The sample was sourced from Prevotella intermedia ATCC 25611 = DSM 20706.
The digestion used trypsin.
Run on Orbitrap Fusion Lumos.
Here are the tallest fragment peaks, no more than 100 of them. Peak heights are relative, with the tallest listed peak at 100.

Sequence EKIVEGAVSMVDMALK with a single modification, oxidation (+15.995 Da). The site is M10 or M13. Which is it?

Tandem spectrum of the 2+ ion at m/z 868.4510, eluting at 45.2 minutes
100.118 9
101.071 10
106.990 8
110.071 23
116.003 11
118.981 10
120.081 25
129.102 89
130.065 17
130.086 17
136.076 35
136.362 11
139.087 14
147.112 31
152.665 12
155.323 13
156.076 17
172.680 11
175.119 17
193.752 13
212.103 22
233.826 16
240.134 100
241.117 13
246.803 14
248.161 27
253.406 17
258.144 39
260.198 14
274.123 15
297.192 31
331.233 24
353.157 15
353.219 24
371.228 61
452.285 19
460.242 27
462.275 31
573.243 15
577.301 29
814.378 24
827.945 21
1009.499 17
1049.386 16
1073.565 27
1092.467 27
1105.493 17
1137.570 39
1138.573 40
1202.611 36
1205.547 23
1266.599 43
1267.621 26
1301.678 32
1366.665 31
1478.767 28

The modified residue is M10: EKIVEGAVSM[+15.9949]VDMALK. ion(s): y4 at 462.275 and y5 at 577.301 | fits: M10 | does not fit: M13.

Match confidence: 99%
Fragment ions:
129.102: y1-H2O
130.086: y1-NH3
147.112: y1
240.134: b2-H2O
241.117: b2-NH3
258.144: b2
260.198: y2
331.233: y3
353.219: b3-H2O
371.228: b3
452.285: b4-H2O
462.275: y4
577.301: y5
1009.499: y9
1073.565: y11-CH4SO
1137.570: y11
1138.573: y11 13C
1202.611: y12-CH4SO
1266.599: y12
1301.678: y13-CH4SO
1478.767: y14